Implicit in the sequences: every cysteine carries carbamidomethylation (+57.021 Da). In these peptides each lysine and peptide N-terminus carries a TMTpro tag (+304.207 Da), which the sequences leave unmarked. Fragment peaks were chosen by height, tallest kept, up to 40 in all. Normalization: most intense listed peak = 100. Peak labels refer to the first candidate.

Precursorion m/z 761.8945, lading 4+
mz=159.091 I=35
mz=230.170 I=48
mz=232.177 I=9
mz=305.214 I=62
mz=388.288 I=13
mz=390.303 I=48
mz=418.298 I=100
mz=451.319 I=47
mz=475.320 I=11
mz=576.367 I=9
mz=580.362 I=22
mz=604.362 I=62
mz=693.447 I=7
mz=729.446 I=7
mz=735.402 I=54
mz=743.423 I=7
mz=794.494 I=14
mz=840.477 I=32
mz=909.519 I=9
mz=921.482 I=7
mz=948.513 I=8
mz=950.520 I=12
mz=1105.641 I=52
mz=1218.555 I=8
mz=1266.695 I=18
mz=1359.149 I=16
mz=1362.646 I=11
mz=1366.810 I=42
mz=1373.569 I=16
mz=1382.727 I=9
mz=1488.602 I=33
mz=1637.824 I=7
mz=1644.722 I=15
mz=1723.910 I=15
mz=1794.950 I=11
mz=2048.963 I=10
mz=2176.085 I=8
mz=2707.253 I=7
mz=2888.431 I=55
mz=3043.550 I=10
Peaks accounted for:
m/z 451.319: y1+
m/z 580.362: y2+
m/z 743.423: y3+
m/z 840.477: y4+
m/z 1723.910: y9+
m/z 1794.950: y10+
m/z 418.298: b1+
m/z 475.320: b2+
m/z 604.362: b3+
m/z 735.402: b4+
m/z 921.482: b5+
m/z 1644.722: b12+
m/z 950.520: y5-H2O+
m/z 390.303: a1+
m/z 576.367: a3+
m/z 159.091: imm W
m/z 305.214: cleaved tag
Top candidate: LGEMWNNTAADDKQPYEK and a sodium ion in place of a proton (+21.982 Da), position not fixed by the fragments
Confidence: strong
Protein's organism: Mus musculus

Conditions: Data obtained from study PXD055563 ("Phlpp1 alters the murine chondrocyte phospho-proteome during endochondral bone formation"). Sample from Mus musculus. Experimental condition: material: chondrocytes; extract: total protein (unenriched); fraction: 07. Proteins were proteolysed with trypsin. The measurements were made on Orbitrap Fusion Lumos.